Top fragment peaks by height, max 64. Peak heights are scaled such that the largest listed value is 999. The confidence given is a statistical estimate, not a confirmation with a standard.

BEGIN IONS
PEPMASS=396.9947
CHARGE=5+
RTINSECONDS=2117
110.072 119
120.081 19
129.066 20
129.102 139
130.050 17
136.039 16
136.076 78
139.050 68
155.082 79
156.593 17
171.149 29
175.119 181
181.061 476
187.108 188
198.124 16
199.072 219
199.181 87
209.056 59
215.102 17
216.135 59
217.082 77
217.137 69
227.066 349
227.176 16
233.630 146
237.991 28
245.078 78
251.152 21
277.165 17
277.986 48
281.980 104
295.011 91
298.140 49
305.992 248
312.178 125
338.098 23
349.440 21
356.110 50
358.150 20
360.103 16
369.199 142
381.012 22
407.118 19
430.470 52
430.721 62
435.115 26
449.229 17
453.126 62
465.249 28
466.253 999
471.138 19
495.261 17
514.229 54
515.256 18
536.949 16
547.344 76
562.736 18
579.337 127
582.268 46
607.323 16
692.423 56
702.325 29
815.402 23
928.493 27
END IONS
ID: EDEDVSKEYGHLLPGHR
Confidence: 99%
Alternatives: nothing close
Mods: none
Molecular formula: C85H129N25O30
Error: +1.7 ppm
Source protein: Sarcoplasmic reticulum histidine-rich calcium-binding protein (HRC, P23327)
Taxon: Homo sapiens
Residues the ladder does not order: E1-D2, E3-V5, S6-G10
Fragment annotation: 110.072 imm(H), 136.076 imm(Y), 155.082 int. PG, 156.593 y2++, 175.119 y1, 187.108 int. VS, 198.124 int. SK-H2O, 199.181 int. LL-CO, 215.102 int. DV, 216.135 int. SK, 217.082 a2, 227.066 b2-H2O, 227.176 int. LL, 233.630 y4++, 245.078 b2, 251.152 int. HL, 277.165 y7+++, 312.178 y2, 356.110 b3-H2O, 358.150 int. YGH, 360.103 int. DED, 369.199 y3, 449.229 y4-NH3, 465.249 y12+++, 466.253 y4, 471.138 b4-H2O, 579.337 y5, 692.423 y6

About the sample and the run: Sample source (organism): Homo sapiens. The sample was digested using trypsin. Acquired with HCD fragmentation.